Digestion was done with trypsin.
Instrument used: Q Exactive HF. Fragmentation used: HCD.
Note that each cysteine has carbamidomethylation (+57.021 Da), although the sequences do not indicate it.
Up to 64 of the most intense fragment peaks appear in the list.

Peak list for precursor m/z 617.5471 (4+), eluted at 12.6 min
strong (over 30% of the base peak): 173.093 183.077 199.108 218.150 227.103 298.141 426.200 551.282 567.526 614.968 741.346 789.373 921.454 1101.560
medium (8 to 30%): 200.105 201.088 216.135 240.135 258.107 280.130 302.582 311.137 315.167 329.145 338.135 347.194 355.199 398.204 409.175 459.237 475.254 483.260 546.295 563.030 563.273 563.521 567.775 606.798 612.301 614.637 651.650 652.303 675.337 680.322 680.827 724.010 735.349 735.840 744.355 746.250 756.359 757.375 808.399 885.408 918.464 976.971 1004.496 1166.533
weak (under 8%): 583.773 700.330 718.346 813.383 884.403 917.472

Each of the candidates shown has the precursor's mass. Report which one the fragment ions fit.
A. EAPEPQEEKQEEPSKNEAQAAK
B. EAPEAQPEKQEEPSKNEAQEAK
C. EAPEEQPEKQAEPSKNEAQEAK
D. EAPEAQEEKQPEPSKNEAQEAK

EAPEAQPEKQEEPSKNEAQEAK, listed as B. Totals of matched b and y ions: 8 for A, 20 for B, 17 for C and 17 for D.

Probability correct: 99%
Peaks accounted for: 173.093: a2; 183.077: b2-H2O; 199.108: int(PE-CO); 200.105: int(AQ); 201.088: b2; 216.135: int(SK); 218.150: y2; 227.103: int(PE); 258.107: int(QE); 280.130: b3-H2O; 298.141: b3; 311.137: int(EAQ-H2O); 329.145: int(EAQ); 347.194: y3; 355.199: int(PEK); 409.175: b4-H2O; 426.200: int(PEAQ); 459.237: y8 2+; 475.254: y4; 483.260: int(QPEK); 546.295: y5; 551.282: y10 2+; 567.526: y20 4+; 567.775: y20 4+ iso1; 606.798: y11-H2O 2+; 612.301: int(PEKQE); 614.637: y16 3+; 614.968: y16 3+ iso1; 675.337: y6; 680.322: y12 2+; 680.827: y12 2+ iso1; 724.010: y19 3+; 735.349: y13-H2O 2+; 735.840: y13-NH3 2+; 741.346: int(PEKQEE); 744.355: y13 2+; 756.359: y20 3+; 789.373: y7; 808.399: y14 2+; 917.472: y8; 921.454: y16 2+; 976.971: y17-NH3 2+; 1004.496: y9; 1101.560: y10